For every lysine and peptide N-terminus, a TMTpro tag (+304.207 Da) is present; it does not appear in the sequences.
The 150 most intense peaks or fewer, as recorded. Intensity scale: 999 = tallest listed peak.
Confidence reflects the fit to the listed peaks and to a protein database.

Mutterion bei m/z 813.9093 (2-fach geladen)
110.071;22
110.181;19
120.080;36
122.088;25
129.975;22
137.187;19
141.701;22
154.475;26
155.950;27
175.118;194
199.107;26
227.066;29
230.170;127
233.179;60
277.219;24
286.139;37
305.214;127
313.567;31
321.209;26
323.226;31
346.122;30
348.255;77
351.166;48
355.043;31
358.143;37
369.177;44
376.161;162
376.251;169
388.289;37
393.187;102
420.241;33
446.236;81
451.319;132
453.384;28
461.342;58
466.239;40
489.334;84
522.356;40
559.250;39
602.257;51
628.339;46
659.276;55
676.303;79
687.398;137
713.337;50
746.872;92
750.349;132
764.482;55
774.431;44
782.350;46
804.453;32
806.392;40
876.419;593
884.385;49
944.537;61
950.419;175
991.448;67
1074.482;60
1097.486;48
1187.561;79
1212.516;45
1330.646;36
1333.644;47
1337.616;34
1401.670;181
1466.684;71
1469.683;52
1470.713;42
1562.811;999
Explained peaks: 175.118 [y1], 305.214 [tag ion], 348.255 [a1], 376.161 [y2-NH3], 376.251 [b1], 393.187 [y2], 461.342 [a2], 489.334 [b2], 602.257 [y4-NH3], 659.276 [y5-NH3], 676.303 [y5], 687.398 [b4-CH4SO], 774.431 [b5-CH4SO], 876.419 [y7], 944.537 [b7-CH4SO], 991.448 [y8], 1074.482 [y9-CH4SO], 1187.561 [y10-CH4SO]
Proposed sequence: ALM[Oxidation]DSLGPEW[Dioxidation]R [0.90]
PTMs: oxidation on M3 and dioxidation on W10; Molecular formula: C64[13C]7H112N16[15N]2O23S; Theoretical neutral mass: 1625.8044 Da; Intensity explained: 39%; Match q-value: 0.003; Precursor neutral mass: 1625.804 Da; Residues whose order the peaks leave open: S5-L6, G7-E9

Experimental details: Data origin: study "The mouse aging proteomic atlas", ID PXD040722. The sample comes from Mus musculus. Sample conditions: strain: C57BL/6J; genotype: wild type; mixed in run: ages 6, 15, 24 and 30 months. The proteins were cleaved with trypsin. For these measurements the instrument was Orbitrap Fusion Lumos.